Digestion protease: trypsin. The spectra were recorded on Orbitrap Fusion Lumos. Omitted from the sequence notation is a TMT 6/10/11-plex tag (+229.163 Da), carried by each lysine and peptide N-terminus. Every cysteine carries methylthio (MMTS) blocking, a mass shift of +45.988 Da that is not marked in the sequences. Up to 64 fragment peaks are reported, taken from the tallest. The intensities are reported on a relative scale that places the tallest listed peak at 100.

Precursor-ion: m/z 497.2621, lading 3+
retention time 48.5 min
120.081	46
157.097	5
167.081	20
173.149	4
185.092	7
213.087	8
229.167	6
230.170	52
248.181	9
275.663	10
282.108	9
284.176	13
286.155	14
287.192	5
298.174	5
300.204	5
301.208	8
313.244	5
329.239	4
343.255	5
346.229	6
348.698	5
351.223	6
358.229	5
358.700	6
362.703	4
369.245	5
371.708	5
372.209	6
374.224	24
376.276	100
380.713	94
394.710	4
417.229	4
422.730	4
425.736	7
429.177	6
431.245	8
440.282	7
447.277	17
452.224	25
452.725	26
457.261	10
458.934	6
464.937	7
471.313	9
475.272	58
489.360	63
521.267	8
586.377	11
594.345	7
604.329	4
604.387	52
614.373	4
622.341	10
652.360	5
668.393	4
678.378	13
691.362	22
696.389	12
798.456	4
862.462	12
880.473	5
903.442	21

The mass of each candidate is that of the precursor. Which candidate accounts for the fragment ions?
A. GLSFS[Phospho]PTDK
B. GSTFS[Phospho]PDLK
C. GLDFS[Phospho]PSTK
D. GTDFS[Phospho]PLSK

B, sequence GSTFS[Phospho]PDLK.

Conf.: firm, 99%
Fragment ions:
y1 +K	376.276
y2 +L	489.360
y3 +D	604.387
y4++ +P	351.223
b1 +G	287.192
b2 +S	374.224
b3 +T	475.272
b4 +F	622.341
y3-H2O	586.377
b3-H2O	457.261
b4-H2O	604.329
b5-H3PO4	691.362
b7-H3PO4	903.442
a2	346.229
a3	447.277
a4	594.345
PD-CO internal	185.092
PD internal	213.087
immonium F	120.081
tag ion	230.170